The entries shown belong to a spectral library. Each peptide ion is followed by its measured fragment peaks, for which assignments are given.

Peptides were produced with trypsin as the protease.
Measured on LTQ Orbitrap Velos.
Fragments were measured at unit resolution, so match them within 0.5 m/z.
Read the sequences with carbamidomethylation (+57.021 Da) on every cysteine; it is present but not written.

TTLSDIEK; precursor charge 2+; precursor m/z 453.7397
130.0	12
157.1	28
175.1	59 [a2]
185.1	15
199.2	12
201.1	12
203.1	157 [b2]
227.1	17
243.1	12
244.1	14
298.2	64 [b3-H2O]
316.0	16
352.9	21 [y6++]
389.3	12 [y3]
403.4	24
421.6	12
422.9	239
424.0	23
430.6	12
431.5	12
434.5	12
435.6	41
436.4	32
441.7	30
442.5	14
443.6	164
444.8	1000 [precursor-H2O++]
445.8	32
504.3	25 [y4]
518.2	12
558.1	82
558.9	32
591.3	193 [y5]
592.3	50 [y5 iso1]
660.5	18
680.3	31
704.4	634 [y6]
705.4	202 [y6 iso1]
706.4	15
805.5	17
Estimated confidence: almost certain

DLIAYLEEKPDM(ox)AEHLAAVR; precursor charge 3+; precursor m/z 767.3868
596.6	159
597.5	159
605.6	265
613.1	221
653.2	371
654.0	428 [y17+++]
662.5	227
677.4	275 [y12++]
691.6	484 [y18+++]
740.5	202
741.6	316
742.5	248
746.3	808
747.4	201
748.6	248
749.6	478
750.5	352
753.0	207
754.7	449
755.7	957
757.7	216
806.6	285 [y14++]
863.0	811 [y15++]
864.1	222
944.2	401
945.1	493
947.5	199 [b8]
975.5	190
976.5	245
977.5	364
978.5	223
980.1	1000 [y17++]
980.9	304
1030.7	215
1036.6	226 [y18++]
1037.6	157
1068.7	218
1069.7	158
1077.7	540
1078.6	197
Estimated confidence: almost certain

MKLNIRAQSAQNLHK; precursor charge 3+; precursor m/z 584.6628
243.2	60 [b2-NH3]
260.2	58 [b2]
357.3	77
374.3	642
375.3	120
399.4	54 [y7++]
421.9	39
455.8	293
478.4	152 [b8++]
487.3	871 [b4]
488.4	241 [b4 iso1]
520.4	426
521.3	54
563.0	56
600.4	487 [b5]
601.4	157 [b5 iso1]
624.6	40 [y11-H2O++]
633.5	1000 [y11++]
634.4	196
684.3	137
685.3	49
690.0	634 [y12++]
691.0	122
713.5	362
714.5	147
797.3	376 [y7]
798.3	151 [y7 iso1]
799.3	41
803.6	135 [b14++]
842.5	311
843.5	121
910.4	120
911.4	51
955.6	55 [b8]
1039.5	444
1040.4	221
1041.5	44
1152.5	130 [y10]
1153.5	73 [y10 iso1]
1265.6	41 [y11]
Estimated confidence: highly likely

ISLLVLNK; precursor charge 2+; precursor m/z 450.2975
173.1	116 [a2]
201.1	278 [b2]
211.1	93
239.2	108
261.2	108 [y2]
296.2	223 [b3-H2O]
314.3	79 [b3]
350.4	107 [y6++]
374.3	247 [y3]
399.3	105 [a4]
407.4	168
413.3	495
427.4	192 [b4]
428.4	82
431.5	98
432.4	99
433.5	75
438.6	95
439.6	71
440.6	136
441.5	461 [precursor-H2O++]
473.4	427 [y4]
474.4	104 [y4 iso1]
508.4	74 [b5-H2O]
526.4	220 [b5]
570.9	309
573.0	127
586.4	493 [y5]
587.4	156 [y5 iso1]
610.5	108
617.4	74
618.5	80
619.4	809
639.5	80 [b6]
658.4	312
659.4	125
699.5	1000 [y6]
700.5	335 [y6 iso1]
786.5	343 [y7]
787.5	142 [y7 iso1]
Estimated confidence: almost certain

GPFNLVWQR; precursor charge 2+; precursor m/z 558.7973
299.2	224
303.2	170 [y2]
412.3	200
423.3	137
466.2	174
483.4	158
484.4	190
489.4	1000 [y3]
490.4	229 [y3 iso1]
501.4	152
512.4	386
513.5	182
515.5	138
522.5	238
529.4	302 [b5]
530.4	167
537.7	140
540.5	298
541.5	362
544.3	144
546.7	146
549.1	617
550.1	573
550.8	213
588.4	809 [y4]
589.4	257 [y4 iso1]
611.4	494 [b6-NH3]
612.4	167 [b6-NH3 iso1]
628.3	301 [b6]
629.5	133 [b6 iso1]
635.5	240
673.6	173
688.2	135
701.5	288 [y5]
705.5	259
706.5	828
815.5	318 [y6]
816.5	132 [y6 iso1]
819.5	216
933.6	283
Estimated confidence: almost certain